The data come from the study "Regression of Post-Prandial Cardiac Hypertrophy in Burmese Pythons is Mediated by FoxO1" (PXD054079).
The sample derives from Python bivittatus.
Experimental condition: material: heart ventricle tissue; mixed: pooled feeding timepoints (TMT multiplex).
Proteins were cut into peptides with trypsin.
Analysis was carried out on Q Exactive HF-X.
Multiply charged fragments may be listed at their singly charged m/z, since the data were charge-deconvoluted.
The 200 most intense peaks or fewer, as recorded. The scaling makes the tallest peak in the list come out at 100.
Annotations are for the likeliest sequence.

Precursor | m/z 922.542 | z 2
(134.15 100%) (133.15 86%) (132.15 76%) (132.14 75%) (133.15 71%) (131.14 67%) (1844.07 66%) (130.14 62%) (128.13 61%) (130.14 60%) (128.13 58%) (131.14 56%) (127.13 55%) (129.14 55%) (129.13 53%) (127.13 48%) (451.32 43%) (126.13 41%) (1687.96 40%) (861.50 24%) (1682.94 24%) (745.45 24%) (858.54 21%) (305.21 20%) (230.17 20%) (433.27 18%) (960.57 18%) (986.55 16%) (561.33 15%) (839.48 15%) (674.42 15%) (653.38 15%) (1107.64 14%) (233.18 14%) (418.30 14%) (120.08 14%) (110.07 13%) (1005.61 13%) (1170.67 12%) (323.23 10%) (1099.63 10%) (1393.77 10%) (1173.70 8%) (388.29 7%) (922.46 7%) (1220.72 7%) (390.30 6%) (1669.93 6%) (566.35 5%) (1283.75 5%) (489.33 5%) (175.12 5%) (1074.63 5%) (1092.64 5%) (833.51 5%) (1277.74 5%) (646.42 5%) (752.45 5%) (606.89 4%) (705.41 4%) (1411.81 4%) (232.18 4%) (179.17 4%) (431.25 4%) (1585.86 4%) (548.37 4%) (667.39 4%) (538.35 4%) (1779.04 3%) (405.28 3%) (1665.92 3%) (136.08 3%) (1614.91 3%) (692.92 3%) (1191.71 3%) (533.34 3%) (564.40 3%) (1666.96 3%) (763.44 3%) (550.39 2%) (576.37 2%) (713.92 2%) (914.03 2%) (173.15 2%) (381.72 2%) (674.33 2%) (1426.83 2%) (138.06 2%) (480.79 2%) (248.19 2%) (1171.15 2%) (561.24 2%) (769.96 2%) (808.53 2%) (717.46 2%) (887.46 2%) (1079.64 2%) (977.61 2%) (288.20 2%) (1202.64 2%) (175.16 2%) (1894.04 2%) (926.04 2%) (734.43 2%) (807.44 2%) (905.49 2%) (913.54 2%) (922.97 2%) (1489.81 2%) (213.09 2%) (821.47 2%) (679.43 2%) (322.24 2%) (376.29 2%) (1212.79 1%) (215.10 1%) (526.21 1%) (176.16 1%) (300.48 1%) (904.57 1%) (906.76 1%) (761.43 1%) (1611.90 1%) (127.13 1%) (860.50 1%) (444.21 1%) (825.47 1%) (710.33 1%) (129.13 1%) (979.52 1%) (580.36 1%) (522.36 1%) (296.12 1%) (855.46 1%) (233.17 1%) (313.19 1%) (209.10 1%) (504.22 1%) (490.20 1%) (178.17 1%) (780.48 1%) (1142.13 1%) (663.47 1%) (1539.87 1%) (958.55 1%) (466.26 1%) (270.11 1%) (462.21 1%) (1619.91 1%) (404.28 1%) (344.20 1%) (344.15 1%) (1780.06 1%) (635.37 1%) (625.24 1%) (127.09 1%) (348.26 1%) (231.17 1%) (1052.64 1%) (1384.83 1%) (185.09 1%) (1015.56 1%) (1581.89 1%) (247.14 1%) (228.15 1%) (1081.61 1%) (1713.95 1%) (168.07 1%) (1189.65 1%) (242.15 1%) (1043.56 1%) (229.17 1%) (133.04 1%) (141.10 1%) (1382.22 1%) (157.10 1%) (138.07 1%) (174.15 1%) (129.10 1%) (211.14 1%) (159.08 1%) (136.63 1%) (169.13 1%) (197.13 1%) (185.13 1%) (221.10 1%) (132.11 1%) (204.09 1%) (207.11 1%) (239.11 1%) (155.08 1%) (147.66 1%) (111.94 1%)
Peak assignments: 451.32 y1 +K(+304.21); 566.35 y2 +D; 653.38 y3 +S; 752.45 y4 +V; 839.48 y5 +S; 986.55 y6 +F; 1099.63 y7 +L; 1170.67 y8 +A; 1283.75 y9 +L; 1411.81 y10 +Q; 433.27 b1 +(+304.21)-Q; 561.33 b2 +Q; 674.42 b3 +L; 745.45 b4 +A; 858.54 b5 +L; 1005.61 b6 +F; 1092.64 b7 +S; 1191.71 b8 +V; 1393.77 b10 +SD; 635.37 y3-H2O; 734.43 y4-H2O; 821.47 y5-H2O; 1074.63 b7-H2O; 1173.70 b8-H2O; 405.28 a1; 533.34 a2; 646.42 a3; 717.46 a4; 977.61 a6; 913.54 prec-H2O(2+); 914.03 prec-NH3(2+); 1844.07 prec; 185.13 int(LA); 242.15 int(QL); 313.19 int(QLA); 120.08 immonium F; 305.21 cleaved tag; 126.13 tag reporter; 127.13 tag reporter; 127.13 tag reporter; 127.13 tag reporter; 128.13 tag reporter; 128.13 tag reporter; 129.13 tag reporter; 129.13 tag reporter; 129.14 tag reporter; 130.14 tag reporter; 130.14 tag reporter; 131.14 tag reporter; 131.14 tag reporter; 132.14 tag reporter; 132.15 tag reporter; 133.15 tag reporter; 133.15 tag reporter; 134.15 tag reporter
Call: (+304.21)-QQLALFSVSDK(+304.21), high, 99%
Elemental formula: C71[13C]14H140N16[15N]4O24
Intensity explained: 77%
Bonds covered: 10 of 10
From protein: Bifunctional purine biosynthesis protein ATIC (ATIC, A0A9F2PM76)
Residues: 5-15
Neutral mass: 1843.069 Da